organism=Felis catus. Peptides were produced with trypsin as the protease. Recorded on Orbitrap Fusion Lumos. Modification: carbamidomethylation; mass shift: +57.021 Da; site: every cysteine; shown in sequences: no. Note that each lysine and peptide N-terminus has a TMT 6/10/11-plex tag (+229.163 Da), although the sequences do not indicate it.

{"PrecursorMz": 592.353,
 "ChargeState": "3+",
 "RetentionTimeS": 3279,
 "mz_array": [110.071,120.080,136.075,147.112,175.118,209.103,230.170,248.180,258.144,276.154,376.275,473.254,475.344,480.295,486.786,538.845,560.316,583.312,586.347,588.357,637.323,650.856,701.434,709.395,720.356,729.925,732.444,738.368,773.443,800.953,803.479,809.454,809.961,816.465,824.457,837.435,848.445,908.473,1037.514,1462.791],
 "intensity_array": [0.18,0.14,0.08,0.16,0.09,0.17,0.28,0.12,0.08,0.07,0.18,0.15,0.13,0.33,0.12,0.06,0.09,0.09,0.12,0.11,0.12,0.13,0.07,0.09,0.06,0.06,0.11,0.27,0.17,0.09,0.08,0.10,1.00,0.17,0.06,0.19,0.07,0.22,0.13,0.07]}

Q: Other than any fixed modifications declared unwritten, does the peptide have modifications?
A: Modifications to report: none.

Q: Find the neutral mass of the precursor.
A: The calculation (m/z − 1.00728) × 3 returns 1774.037 Da.

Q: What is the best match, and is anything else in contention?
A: SLSAIDRAGAEVK - 0.99

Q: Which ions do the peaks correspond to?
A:
376.275 y1
475.344 y2
732.444 y5
803.479 y6
480.295 y7²⁺
729.925 y12²⁺
588.357 b4
701.434 b5
816.465 b6
486.786 b7²⁺
650.856 b11²⁺
230.170 intact tag

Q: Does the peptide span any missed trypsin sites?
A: 1 missed: after R7.